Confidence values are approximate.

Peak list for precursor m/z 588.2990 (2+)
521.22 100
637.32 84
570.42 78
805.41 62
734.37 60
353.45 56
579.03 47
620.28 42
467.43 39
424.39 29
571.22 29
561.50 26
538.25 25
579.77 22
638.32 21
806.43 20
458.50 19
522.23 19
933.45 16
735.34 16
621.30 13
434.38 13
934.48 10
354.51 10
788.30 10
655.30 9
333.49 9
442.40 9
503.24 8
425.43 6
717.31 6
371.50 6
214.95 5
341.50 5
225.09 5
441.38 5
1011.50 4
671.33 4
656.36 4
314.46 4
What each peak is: 225.09 [b2-H2O], 434.38 [y4], 442.40 [b4], 467.43 [y9²⁺], 503.24 [y5-H2O], 521.22 [y5], 522.23 [y5+i], 538.25 [b5-H2O], 579.03 [parent-H2O²⁺], 620.28 [y6], 621.30 [y6+i], 637.32 [b6-H2O], 655.30 [b6], 656.36 [b6+i], 717.31 [y7-NH3], 734.37 [y7], 735.34 [y7+i], 788.30 [y8-NH3], 805.41 [y8], 806.43 [y8+i], 933.45 [y9], 934.48 [y9+i], 1011.50 [b10-H2O]
Peptide candidates:
1. ELQANVSTGEK (confidence 0.99)
Monoisotopic mass: 1174.5830 Da; Mass error: +0.4 ppm; Bond coverage: 6 of 10; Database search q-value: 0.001; Protein: Sll0606 protein (sll0606, Q55723); Organism: Synechocystis sp.; Neutral mass: 1174.583 Da

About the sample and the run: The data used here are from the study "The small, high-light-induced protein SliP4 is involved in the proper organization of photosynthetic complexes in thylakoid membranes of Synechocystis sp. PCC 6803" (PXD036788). The material is from Synechocystis sp. PCC 6803. The proteins had been digested by trypsin. Acquisition was done on LTQ Orbitrap Velos. Fragment m/z values are accurate only to about 0.5.